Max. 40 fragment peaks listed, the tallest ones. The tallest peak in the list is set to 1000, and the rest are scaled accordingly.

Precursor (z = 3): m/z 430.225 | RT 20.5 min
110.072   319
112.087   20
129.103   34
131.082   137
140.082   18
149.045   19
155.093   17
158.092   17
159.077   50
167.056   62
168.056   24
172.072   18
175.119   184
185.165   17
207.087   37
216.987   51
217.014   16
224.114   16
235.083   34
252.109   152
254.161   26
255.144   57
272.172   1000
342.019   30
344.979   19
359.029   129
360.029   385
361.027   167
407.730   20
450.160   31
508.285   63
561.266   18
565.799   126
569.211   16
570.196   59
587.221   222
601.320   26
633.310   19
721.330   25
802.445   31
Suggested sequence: SADGRPVTTQTR - 85%
Bonds covered: 5 of 11
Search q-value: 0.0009
Source protein: Vesicular glutamate transporter 1 (SLC17A7, Q9P2U7)
Protein positions: 36-47
Organism: Homo sapiens
Measured neutral mass: 1287.653 Da
Specificity: one end was not made by the enzyme
Fragment assignments:
175.119,y1
802.445,y7
508.285,y9²⁺
565.799,y10²⁺
601.320,y11²⁺
159.077,b2
158.092,y1-NH3
131.082,a2
112.087,imm R-NH3

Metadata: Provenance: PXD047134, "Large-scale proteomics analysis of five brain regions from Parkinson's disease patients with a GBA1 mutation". Sample species: Homo sapiens. Experimental condition: material: brain tissue; clinical group: idiopathic Parkinson's disease. Digestion: trypsin. Fragmentation was carried out by HCD, with Q Exactive HF as the instrument.